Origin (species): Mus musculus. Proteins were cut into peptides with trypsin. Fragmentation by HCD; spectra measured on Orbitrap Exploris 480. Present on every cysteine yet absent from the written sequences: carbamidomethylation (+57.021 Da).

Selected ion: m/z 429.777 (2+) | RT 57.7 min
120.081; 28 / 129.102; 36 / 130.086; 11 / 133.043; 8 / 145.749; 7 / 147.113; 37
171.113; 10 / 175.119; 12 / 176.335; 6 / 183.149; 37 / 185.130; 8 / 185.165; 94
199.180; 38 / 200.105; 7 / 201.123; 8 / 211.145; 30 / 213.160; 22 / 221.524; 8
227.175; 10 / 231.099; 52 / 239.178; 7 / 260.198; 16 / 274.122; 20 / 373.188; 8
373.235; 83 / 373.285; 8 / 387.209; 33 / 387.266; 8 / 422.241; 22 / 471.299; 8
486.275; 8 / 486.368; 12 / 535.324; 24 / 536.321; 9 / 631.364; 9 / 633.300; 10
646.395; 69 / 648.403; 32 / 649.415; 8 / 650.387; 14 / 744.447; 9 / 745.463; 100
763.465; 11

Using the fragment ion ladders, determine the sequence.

Precursor m/z 429.777 at 2+ works out to 857.539 Da neutral mass.

y series read C-terminus first; origin at water plus a proton (19.018):
y1 147.113: +128.095 = K
y2 260.198: +113.085 = L/I
y3 373.285: +113.087 = L/I
y4 486.368: +113.083 = L/I
y5 646.395: +160.027 = C(+57.02)
y6 745.463: +99.068 = V
Subtracting the last y ion from MH+: 113.08 = L/I

For the b series, read from the N-terminus and start from a proton (1.007):
b2 213.160: +212.153 = a gap that may be L/I + V (this step gives no order)
b3 373.188: +160.028 = C(+57.02)
b4 486.275: +113.087 = L/I
Difference between MH+ less water and the last b ion: 354.26 = an unassigned stretch

We match the spectrum to LVCLLIK, calculated mass 857.541 Da. Caveat: nothing in these steps tells L from I.

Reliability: 85%
Could also be: IVCLILK (confidence 10%)
Assignments (first sequence):
- 129.10: y1-H2O
- 130.09: y1-NH3
- 133.04: C(cam) immonium
- 147.11: y1
- 185.17: a2
- 199.18: internal LL-CO
- 213.16: b2
- 227.18: internal LL
- 260.20: y2
- 274.12: internal CL
- 373.19: b3
- 373.24: y6^2
- 373.29: y3
- 387.21: internal CLL
- 486.28: b4
- 486.37: y4
- 646.40: y5
- 745.46: y6